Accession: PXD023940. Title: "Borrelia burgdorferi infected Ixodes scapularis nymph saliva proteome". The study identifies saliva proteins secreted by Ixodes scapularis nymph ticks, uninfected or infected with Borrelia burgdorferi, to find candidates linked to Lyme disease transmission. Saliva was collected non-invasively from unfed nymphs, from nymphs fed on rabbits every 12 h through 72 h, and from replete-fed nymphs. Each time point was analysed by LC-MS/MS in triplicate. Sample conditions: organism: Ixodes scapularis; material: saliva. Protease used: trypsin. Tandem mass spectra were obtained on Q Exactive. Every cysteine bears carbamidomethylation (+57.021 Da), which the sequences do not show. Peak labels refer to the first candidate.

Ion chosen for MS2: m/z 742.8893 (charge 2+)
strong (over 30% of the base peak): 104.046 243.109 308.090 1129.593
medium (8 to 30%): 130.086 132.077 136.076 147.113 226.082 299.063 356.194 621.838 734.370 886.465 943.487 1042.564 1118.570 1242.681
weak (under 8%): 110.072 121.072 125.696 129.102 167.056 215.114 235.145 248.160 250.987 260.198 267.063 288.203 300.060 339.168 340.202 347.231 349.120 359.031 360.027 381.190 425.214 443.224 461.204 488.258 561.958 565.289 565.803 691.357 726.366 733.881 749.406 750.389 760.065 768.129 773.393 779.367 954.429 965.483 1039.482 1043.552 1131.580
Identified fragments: 147.113 is y1 +K; 260.198 is y2 +L; 347.231 is y3 +S; 749.406 is y7; 886.465 is y8 +H; 943.487 is y9 +G; 1042.564 is y10 +V; 1129.593 is y11 +S; 565.289 is y11^2+; 1242.681 is y12 +I; 621.838 is y12^2+; 243.109 is b2 +NQ; 356.194 is b3 +I; 443.224 is b4 +S; 1039.482 is b10; 129.102 is y1-H2O; 130.086 is y1-NH3; 226.082 is b2-NH3; 339.168 is b3-NH3; 425.214 is b4-H2O; 215.114 is a2; 733.881 is prec-H2O^2+; 734.370 is prec-NH3^2+; 381.190 is internal-SVGH; 110.072 is immonium H
Top hit: NQISVGHSSEVSLK
Match probability: 99%
Chemical formula: C62H105N19O23
Mass error: +0.7 ppm
Share of listed intensity explained: 50%
Bond coverage: 10 of 13
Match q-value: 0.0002
Protein match: Uncharacterized protein (IscW_ISCW022060, B7QB85)
Location: 151-164